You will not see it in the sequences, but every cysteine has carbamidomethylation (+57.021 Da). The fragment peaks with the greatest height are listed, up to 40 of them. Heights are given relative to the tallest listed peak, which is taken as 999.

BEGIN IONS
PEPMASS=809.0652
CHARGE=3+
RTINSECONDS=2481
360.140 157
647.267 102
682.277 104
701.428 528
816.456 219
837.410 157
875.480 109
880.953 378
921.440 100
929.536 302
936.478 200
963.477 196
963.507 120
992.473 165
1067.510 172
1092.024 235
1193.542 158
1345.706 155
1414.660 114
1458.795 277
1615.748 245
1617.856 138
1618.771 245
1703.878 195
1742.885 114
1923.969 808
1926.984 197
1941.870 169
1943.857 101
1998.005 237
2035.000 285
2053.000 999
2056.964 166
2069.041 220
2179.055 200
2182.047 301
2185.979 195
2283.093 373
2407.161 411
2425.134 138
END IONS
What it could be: {"AATEEYGNMIDMGILDPTKVTR": "very strong, 99%"}
Modified residues: none | Mass error: +3.0 ppm | Matched intensity: 54% | Bonds covered: 11 of 21 | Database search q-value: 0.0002 | Taxon: Escherichia coli | Precursor neutral mass: 2424.174 Da
Fragment ions: 360.140 -> TEE internal | 647.267 -> b6-H2O | 701.428 -> y6 | 816.456 -> y7 | 880.953 -> y16 2+ | 929.536 -> y8 | 1345.706 -> y12 | 1458.795 -> y13 | 1703.878 -> y15 | 1742.885 -> y16-H2O | 1923.969 -> y17 | 2035.000 -> y18-H2O | 2053.000 -> y18 | 2182.047 -> y19 | 2283.093 -> y20

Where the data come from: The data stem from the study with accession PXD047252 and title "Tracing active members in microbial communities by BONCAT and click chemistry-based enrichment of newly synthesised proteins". Organisms in this study: Saccharomyces cerevisiae and Escherichia coli str. K-12 substr. W3110. Enzyme used for proteolysis: trypsin. Mass spectrometer used: Bruker Daltonics timsTOF series.